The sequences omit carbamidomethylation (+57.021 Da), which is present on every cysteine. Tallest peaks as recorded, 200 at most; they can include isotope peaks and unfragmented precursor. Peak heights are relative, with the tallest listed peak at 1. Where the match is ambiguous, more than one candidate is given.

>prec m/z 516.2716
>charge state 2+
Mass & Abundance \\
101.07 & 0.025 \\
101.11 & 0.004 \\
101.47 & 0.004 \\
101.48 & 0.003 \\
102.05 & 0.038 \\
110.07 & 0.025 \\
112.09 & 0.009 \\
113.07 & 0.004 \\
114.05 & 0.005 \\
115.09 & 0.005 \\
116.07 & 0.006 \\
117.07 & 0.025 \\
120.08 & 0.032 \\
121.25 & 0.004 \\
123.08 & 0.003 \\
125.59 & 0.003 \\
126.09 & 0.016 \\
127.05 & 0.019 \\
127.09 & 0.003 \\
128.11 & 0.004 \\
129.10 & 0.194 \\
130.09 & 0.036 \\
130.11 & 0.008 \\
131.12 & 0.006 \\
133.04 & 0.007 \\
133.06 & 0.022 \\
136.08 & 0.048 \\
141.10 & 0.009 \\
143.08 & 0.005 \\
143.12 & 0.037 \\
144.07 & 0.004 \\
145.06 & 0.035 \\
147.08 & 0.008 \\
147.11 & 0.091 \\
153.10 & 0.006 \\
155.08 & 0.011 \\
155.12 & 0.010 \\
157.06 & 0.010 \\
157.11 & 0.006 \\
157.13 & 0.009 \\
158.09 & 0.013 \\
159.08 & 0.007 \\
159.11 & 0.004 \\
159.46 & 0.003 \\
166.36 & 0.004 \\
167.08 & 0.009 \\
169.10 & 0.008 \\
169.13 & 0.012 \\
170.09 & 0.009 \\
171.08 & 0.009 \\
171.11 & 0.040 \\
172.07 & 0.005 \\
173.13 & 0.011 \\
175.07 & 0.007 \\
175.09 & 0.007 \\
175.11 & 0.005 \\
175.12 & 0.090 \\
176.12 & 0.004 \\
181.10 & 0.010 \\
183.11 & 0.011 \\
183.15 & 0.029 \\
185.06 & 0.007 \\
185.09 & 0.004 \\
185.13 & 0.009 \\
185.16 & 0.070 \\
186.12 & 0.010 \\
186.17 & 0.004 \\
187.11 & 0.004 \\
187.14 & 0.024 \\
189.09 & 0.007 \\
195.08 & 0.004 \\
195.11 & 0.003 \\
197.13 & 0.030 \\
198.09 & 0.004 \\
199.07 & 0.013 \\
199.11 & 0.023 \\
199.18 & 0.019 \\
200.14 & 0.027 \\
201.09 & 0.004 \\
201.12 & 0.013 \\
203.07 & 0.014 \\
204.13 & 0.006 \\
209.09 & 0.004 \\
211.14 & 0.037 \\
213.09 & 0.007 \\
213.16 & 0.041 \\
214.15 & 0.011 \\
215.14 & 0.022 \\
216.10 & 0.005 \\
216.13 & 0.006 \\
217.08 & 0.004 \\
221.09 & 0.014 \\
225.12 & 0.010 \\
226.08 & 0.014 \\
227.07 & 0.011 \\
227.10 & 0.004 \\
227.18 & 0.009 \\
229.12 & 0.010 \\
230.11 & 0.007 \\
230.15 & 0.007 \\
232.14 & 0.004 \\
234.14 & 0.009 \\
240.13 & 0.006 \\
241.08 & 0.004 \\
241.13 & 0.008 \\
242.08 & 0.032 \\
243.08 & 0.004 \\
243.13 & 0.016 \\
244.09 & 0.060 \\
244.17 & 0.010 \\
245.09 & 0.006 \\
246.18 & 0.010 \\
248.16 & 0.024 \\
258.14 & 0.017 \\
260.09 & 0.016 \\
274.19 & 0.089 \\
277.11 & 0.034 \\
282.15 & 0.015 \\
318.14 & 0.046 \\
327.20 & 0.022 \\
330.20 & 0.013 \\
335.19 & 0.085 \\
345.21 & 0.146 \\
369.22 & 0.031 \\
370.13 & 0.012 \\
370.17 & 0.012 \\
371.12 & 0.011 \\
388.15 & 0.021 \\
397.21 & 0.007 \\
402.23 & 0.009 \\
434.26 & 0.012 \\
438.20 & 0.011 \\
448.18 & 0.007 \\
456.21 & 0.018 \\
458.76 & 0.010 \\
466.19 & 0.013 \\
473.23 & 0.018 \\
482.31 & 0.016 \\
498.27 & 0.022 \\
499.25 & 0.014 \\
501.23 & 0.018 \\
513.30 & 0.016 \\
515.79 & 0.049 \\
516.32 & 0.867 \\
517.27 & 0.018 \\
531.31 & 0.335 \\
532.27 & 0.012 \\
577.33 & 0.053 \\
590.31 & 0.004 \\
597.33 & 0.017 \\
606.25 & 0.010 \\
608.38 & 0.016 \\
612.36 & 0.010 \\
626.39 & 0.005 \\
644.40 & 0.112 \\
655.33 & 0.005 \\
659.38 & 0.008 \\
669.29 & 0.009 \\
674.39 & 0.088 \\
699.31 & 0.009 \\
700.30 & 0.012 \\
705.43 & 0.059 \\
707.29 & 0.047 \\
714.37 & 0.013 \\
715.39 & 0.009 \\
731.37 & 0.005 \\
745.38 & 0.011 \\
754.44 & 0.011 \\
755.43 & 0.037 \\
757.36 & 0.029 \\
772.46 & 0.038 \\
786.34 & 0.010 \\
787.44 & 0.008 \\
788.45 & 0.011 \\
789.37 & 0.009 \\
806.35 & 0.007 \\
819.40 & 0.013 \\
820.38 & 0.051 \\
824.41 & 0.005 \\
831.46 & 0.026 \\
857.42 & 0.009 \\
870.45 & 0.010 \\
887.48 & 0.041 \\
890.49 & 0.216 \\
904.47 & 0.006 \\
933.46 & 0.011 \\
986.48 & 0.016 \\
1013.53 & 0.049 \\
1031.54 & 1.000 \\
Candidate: GSDQLPVSTK
Certainty: 99%
Theoretical neutral mass: 1030.5295 Da; Bonds covered: 8 of 9; Observed mass: 1030.529 Da
Matched peaks:
imm(Q)	101.07
imm(K)	101.11
a2	117.07
b2-H2O	127.05
y1-H2O	129.10
y1-NH3	130.09
y1-H2O isotope	130.11
b2	145.06
y1	147.11
y2-H2O	230.15
b3-H2O	242.08
b3-H2O isotope	243.08
y2	248.16
b3	260.09
y3	335.19
b4-H2O	370.13
b4-NH3	371.12
b4	388.15
y4	434.26
a5	473.23
b5	501.23
y5-H2O	513.30
y5	531.31
y6-H2O	626.39
y6	644.40
y7-H2O	754.44
y7-NH3	755.43
y7	772.46
y8-NH3	870.45
y8	887.48
precursor	1031.54

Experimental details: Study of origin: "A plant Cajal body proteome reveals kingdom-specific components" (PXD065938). Organism(s): Nicotiana benthamiana. Sample details: material: leaf nuclear fractions and isolated Cajal bodies; extract: fluorescence-activated sorted nuclei and particles, crosslink reversed; method: label-free, Orbitrap Exploris 480, top20 HCD; pooled peak list. Digest: trypsin. Processing: isotope clusters collapsed and converted to charge 1; other peaks left as measured.